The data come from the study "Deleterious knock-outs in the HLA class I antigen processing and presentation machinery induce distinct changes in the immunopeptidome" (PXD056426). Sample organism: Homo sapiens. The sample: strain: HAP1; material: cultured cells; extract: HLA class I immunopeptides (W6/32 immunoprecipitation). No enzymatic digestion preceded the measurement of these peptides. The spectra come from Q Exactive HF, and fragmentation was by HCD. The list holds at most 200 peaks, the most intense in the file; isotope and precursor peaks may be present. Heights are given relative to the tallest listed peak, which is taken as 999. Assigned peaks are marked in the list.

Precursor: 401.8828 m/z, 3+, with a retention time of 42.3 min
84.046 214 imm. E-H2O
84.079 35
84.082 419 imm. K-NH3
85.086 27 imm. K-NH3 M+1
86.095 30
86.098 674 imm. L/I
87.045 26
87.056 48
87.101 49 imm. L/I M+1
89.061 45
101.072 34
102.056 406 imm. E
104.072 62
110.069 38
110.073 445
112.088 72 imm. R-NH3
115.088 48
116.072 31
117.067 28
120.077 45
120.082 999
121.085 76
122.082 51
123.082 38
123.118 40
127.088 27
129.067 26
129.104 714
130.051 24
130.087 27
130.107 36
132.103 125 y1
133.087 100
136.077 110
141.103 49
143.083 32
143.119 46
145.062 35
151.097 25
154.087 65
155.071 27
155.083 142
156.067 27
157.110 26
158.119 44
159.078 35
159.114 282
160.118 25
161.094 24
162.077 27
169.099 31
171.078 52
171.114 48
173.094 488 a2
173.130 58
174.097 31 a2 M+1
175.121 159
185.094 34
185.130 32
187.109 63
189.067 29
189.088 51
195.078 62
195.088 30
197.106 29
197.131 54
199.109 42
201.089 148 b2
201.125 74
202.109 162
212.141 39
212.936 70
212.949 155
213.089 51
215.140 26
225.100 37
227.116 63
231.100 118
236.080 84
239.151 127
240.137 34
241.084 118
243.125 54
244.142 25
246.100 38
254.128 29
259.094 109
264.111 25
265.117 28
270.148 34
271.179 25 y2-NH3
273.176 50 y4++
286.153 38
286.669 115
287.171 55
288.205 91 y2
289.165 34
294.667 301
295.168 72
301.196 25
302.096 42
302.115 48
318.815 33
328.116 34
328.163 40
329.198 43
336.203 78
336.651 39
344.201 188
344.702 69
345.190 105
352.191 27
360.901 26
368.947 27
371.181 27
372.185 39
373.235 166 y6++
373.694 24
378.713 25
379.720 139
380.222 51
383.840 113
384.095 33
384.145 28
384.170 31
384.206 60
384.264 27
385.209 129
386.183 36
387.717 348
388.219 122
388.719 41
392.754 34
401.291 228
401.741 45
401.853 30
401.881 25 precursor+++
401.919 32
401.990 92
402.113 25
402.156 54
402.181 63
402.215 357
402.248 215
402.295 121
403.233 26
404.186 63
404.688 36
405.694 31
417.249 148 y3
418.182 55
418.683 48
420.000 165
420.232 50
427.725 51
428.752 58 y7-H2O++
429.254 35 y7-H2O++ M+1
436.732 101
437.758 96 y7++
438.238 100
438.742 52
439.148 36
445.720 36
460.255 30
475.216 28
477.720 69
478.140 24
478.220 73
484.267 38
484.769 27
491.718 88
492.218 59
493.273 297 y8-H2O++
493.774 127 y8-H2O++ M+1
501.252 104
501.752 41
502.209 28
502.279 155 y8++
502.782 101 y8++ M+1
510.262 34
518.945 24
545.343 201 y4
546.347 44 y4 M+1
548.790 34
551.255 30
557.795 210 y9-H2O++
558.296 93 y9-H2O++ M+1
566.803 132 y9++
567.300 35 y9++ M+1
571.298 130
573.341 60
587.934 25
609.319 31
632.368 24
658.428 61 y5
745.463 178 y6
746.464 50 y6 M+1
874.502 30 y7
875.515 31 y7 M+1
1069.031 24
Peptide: AEEESLKERL
How sure: high, 99%
PTMs: none
Chemical formula: C50H86N14O20
Explained intensity: 29%
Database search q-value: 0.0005
Precursor neutral mass: 1202.627 Da